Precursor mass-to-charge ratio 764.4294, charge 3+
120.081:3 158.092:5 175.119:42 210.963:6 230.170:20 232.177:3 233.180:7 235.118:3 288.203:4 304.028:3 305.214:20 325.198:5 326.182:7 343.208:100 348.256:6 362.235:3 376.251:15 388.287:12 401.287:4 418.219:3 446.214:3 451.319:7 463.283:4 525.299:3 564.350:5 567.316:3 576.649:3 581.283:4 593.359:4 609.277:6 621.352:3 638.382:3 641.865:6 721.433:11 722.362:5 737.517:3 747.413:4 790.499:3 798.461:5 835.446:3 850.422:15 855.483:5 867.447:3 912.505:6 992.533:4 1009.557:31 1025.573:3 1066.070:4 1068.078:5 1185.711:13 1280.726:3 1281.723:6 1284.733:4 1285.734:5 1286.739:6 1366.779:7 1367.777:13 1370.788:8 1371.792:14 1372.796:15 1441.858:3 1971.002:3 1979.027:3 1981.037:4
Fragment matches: 175.119 [y1 +R], 288.203 [y2 +L], 401.287 [y3 +I], 564.350 [y4 +Y], 798.461 [y6 +PH], 855.483 [y7 +G], 912.505 [y8 +G], 1009.557 [y9 +P], 1441.858 [y10 +K[TMTpro]], 721.433 [y10^2+], 376.251 [b1 +[TMTpro]-A], 463.283 [b2 +S], 621.352 [b4 +GT], 850.422 [b6 +ND], 641.865 [b7^2+ +K[TMTpro]], 747.413 [b10^2+ +PGG], 158.092 [y1-17], 992.533 [y9-17], 348.256 [a1], 593.359 [a4], 446.214 [internal-PGGPH], 609.277 [internal-PGGPHY], 305.214 [intact tag]
Match: [TMTpro]-ASGTNDK[TMTpro]PGGPHYILR
Confidence in the match: confident
Mods: a TMTpro tag on the N-terminus and a TMTpro tag on K7
Chemical formula: C89[13C]14H165N25[15N]4O29
Share of listed intensity explained: 39%
Source protein: Multifunctional fusion protein (Aldh4a1, B4F768)
Position in protein: 534-549

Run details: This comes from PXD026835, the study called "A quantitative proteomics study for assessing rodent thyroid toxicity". This one is from Rattus norvegicus. Conditions of this sample: strain: Wistar (RjHan:WI), male; material: liver; fraction: 2. Proteins were digested with trypsin. Instrument = Q Exactive HF; fragmentation = HCD.